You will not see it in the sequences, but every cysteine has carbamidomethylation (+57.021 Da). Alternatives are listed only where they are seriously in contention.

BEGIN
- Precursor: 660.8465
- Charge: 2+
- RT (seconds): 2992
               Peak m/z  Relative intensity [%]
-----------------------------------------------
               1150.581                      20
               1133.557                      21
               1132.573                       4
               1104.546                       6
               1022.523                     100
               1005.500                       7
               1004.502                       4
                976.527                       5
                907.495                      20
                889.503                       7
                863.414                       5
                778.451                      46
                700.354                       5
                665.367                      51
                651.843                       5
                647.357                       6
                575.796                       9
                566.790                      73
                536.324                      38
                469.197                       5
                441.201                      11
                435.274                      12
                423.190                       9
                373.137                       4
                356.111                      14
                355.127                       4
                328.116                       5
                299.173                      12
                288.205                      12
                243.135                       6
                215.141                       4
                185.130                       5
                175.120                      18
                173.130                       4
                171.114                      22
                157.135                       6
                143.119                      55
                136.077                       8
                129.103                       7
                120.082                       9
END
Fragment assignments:
120.082  immonium F
143.119  a2
171.114  b2
175.120  y1
215.141  int(EI-CO)
243.135  int(EI)
288.205  y2
299.173  b3
355.127  int(QN[+0.9840]E-H2O)
373.137  int(QN[+0.9840]E)
435.274  y3
536.324  y4
566.790  y9-H2O 2+
575.796  y9 2+
647.357  y5-H2O
651.843  precursor-H2O 2+
665.367  y5
778.451  y6
907.495  y7
1005.500  y8-NH3
1022.523  y8
1132.573  y9-H2O
1133.557  y9-NH3
1150.581  y9
Interpretation: GIQN[+0.9840]EIETFLR 99%
Modified residues: deamidation on N4 | Share of listed intensity explained: 84% | Cleavages seen: 9 of 10 | From protein: Purine nucleoside phosphorylase LACC1 (LACC1, Q8IV20) | Protein's organism: Homo sapiens | Precursor neutral mass: 1319.678 Da

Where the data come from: The analysed material came from Homo sapiens. The proteins had been digested by trypsin. Fragmentation | HCD.